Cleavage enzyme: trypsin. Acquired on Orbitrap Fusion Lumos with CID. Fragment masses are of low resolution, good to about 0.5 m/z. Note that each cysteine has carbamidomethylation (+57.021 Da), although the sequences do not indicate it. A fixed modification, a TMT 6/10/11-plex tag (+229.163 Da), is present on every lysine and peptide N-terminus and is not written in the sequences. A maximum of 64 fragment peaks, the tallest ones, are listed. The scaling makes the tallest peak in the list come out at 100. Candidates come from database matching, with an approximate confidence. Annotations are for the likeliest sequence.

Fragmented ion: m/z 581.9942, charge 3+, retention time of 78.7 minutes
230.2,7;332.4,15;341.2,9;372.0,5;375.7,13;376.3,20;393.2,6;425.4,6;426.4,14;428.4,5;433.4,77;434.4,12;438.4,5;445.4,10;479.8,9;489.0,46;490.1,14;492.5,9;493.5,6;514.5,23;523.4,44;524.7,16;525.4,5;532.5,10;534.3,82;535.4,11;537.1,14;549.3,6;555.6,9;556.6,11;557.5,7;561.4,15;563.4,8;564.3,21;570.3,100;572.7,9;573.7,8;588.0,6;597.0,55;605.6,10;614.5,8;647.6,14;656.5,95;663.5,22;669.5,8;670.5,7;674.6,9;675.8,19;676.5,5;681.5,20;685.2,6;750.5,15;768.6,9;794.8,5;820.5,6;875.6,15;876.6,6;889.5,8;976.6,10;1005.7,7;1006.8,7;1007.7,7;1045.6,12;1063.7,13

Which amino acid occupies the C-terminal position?
That is lysine (K).

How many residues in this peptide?
It has 12 residues.

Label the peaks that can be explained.
376.3 y1 +K, 433.4 y2 +G, 534.3 y3 +T, 681.5 y4 +F, 768.6 y5 +S, 492.5 y7++ +NT, 614.5 b4, 875.6 b6 +FN, 438.4 b6++, 976.6 b7 +T, 489.0 b7++, 1063.7 b8 +S, 532.5 b8++, 656.5 b10++ +FT, 685.2 b11++ +G, 663.5 y4-H2O, 750.5 y5-H2O, 426.4 y6-H2O++, 1045.6 b8-H2O, 523.4 b8-H2O++, 597.0 b9-H2O++, 647.6 b10-H2O++, 434.4 y2 isotope, 535.4 y3 isotope, 876.6 b6 isotope

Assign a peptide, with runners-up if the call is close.
VGLDFNTSFTGK - confident